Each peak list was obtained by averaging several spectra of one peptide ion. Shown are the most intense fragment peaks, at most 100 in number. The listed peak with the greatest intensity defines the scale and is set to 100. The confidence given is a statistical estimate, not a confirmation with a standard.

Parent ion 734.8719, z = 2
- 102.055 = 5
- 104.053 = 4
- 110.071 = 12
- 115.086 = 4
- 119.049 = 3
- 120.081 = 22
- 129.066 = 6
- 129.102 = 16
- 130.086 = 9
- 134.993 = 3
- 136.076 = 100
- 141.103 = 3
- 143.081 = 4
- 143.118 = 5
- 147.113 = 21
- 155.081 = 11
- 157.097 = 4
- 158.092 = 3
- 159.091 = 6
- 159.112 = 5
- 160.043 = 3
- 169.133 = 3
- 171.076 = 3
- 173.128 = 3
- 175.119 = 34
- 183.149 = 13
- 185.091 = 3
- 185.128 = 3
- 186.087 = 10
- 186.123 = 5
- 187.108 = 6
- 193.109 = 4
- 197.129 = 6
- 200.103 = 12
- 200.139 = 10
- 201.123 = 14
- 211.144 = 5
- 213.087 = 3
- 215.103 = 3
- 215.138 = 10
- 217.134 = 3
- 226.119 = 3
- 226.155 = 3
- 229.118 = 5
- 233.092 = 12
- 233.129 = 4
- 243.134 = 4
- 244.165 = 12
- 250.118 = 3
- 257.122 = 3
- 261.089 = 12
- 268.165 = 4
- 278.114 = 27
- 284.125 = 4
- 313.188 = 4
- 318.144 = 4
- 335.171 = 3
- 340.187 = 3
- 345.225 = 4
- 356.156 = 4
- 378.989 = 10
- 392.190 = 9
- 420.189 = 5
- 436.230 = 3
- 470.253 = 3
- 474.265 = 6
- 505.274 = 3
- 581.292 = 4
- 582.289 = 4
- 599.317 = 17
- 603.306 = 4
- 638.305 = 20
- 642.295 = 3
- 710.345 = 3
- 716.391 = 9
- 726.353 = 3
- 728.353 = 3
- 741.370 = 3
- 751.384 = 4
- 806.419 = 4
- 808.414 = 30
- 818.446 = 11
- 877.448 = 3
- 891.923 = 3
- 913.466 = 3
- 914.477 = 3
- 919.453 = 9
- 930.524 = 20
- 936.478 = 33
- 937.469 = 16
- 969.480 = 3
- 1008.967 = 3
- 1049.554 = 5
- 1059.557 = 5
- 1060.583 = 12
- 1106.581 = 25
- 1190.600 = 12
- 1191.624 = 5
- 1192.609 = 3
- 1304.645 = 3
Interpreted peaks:
m/z 175.119: y1 +R
m/z 581.292: y5
m/z 638.305: y6 +G
m/z 751.384: y7 +L
m/z 808.414: y8 +G
m/z 936.478: y9 +Q
m/z 1049.554: y10 +I
m/z 1106.581: y11 +G
m/z 129.066: b2 +AG
m/z 200.103: b3 +A
m/z 420.189: b5 +YG
m/z 158.092: y1-NH3
m/z 919.453: y9-NH3
m/z 392.190: a5
m/z 726.353: prec-NH3++
m/z 120.081: immonium F
m/z 136.076: immonium Y
m/z 937.469: y9 isotope
Best candidate: AGAYGIQGLGGCFVR 99%
Matched intensity: 40% | Bonds covered: 10 of 14 | Protein: dTTP/UTP pyrophosphatase (yhdE, P25536) | Position in protein: 147-161 | Protein's organism: Escherichia coli | Order taken from the database: A1-G2, G11-V14

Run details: The sample comes from Escherichia coli. The experiment used HCD for fragmentation.